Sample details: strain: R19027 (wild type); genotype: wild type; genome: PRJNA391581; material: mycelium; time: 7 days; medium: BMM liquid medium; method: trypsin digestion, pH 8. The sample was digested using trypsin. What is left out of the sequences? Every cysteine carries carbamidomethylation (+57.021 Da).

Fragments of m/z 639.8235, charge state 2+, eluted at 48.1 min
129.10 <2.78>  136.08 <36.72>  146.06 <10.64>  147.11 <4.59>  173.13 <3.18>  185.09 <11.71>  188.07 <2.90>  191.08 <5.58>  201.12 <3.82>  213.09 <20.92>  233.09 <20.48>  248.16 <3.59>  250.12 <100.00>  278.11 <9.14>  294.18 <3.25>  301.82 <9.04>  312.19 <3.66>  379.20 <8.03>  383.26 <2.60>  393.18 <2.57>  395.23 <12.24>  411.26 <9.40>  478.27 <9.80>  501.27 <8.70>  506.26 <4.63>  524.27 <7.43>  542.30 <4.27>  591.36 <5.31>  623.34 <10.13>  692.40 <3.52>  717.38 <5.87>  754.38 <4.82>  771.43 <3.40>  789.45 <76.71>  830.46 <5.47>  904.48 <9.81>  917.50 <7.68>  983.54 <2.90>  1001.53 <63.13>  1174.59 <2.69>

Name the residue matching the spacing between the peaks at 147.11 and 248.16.
For a gap of 101.05, the match is threonine (T), with residue mass 101.05.

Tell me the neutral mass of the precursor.
1277.632 Da, which is the difference m/z − 1.00728 multiplied by 2.

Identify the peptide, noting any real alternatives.
NYPDPTLVMTK
Confidence in the match: very high, 99%

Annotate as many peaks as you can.
a2 250.12 | y7 789.45 | y9 1001.53 | immonium Y 136.08 | internal PD 213.09 | y7^2+ 395.23 | internal PD-CO 185.09 | internal PDPTLV 623.34 | y8 904.48 | y4 478.27 | internal PTLV 411.26 | b2 278.11 | y9^2+ 501.27 | y3 379.20 | internal PDPTL 524.27 | y5 591.36 | y1 147.11 | internal PTLVM 542.30 | internal PTL 312.19 | y2 248.16 | y6 692.40 | internal PTL-H2O 294.18 | y1-H2O 129.10